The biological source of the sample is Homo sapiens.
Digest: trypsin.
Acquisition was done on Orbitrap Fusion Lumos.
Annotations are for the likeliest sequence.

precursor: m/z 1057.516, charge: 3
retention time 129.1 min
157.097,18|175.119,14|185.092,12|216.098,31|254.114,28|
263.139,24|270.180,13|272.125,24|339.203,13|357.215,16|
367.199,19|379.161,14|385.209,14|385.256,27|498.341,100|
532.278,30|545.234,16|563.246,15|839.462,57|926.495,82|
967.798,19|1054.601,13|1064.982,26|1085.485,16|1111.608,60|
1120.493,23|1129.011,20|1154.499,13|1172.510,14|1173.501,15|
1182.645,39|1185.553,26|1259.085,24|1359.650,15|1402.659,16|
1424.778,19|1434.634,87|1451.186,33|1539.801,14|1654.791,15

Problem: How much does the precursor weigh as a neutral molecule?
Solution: That works out to 3169.526 Da: (m/z − 1.00728) × 3.

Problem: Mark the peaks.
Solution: b2 157.097, y1 175.119, internal PS 185.092, internal PSS-H2O 254.114, b3 270.180, internal PSS 272.125, internal IPSS 385.209, y3 385.256, y4 498.341, internal PSSLF 532.278, y7 839.462, y8 926.495, y26^3+ 967.798, y19^2+ 1064.982, y10 1111.608, y20-NH3^2+ 1120.493, y20^2+ 1129.011, y11 1182.645, y21^2+ 1185.553, y22^2+ 1259.085, y25^2+ 1402.659, y13 1424.778, y26^2+ 1451.186, y14 1539.801

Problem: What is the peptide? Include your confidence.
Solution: GVIPSSLFLQDDEDDDELAGKSPEDLPLR
Match probability: 99%